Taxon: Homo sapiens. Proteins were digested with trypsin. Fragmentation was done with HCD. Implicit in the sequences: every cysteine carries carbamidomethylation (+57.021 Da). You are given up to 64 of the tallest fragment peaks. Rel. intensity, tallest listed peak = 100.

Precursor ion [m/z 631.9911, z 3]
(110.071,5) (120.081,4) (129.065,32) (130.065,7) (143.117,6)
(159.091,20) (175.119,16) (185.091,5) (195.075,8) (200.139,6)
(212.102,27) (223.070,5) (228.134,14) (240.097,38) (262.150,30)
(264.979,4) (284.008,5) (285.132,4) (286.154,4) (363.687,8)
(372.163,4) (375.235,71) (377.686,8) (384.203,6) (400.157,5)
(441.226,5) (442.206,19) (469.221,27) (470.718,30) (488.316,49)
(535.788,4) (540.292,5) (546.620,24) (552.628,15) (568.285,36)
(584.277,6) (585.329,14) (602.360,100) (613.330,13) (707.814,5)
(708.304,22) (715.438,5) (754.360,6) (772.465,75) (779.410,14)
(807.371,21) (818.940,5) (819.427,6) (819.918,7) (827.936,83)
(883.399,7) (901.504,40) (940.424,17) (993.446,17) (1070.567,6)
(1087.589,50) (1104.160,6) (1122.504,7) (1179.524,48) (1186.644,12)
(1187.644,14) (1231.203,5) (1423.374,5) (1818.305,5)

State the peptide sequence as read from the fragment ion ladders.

The precursor, m/z 631.9911 with charge state 3+, has neutral mass 1892.951 Da.

Series: y; read from: C-terminus; start: water plus a proton (19.018):
y1 175.119: +156.101 = R
y2 262.150: +87.031 = S
y3 375.235: +113.085 = L/I
y4 488.316: +113.081 = L/I
y5 602.360: +114.044 = N
y6 715.438: +113.078 = L/I
y7 772.465: +57.027 = G
y8 901.504: +129.039 = E
y9 1087.589: +186.085 = W
y10 1186.644: +99.055 = V
From the final y ion to the full peptide (MH+): 707.31 = a gap that this step does not resolve

b ladder, starting at 1.007 for a proton, read from the N-terminus:
b(n) 240.097: +239.090 = a gap that this step does not resolve
b(n) 708.304: +468.207 = a gap that this step does not resolve
b(n) 807.371: +99.067 = V
b(n) 993.446: +186.075 = W
b(n) 1122.504: +129.058 = E
b(n) 1179.524: +57.020 = G

Together the steps give [gap 239.090][gap 468.207]VWEGLNLLSR, with each open stretch written as its mass. L stands for leucine or isoleucine, which have the same mass.

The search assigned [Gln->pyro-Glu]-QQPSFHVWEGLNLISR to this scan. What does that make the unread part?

[Gln->pyro-Glu]-QQ accounts for the 239.090 gap (calc. 239.091).
PSFH accounts for the 468.207 gap (calc. 468.212).
Peptide mass: 1892.953 Da (calculated).

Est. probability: 99%
Matched peaks: 110.071: immonium H, 120.081: immonium F, 159.091: immonium W, 175.119: y1, 185.091: internal PS, 200.139: internal LN-CO, 212.102: a2, 223.070: b2-NH3, 228.134: internal LN, 240.097: b2, 262.150: y2, 285.132: internal FH, 286.154: internal VW, 372.163: internal SFH, 375.235: y3, 384.203: internal FHV, 469.221: internal PSFH, 488.316: y4, 535.788: y9-NH3++, 568.285: internal PSFHV, 585.329: y5-NH3, 602.360: y5, 708.304: b6, 715.438: y6, 754.360: internal PSFHVW, 772.465: y7, 779.410: y13++, 807.371: b7, 818.940: y14-H2O++, 819.427: y14-NH3++, 827.936: y14++, 901.504: y8, 993.446: b8, 1070.567: y9-NH3, 1087.589: y9, 1122.504: b9, 1179.524: b10, 1186.644: y10, 1187.644: y10 isotope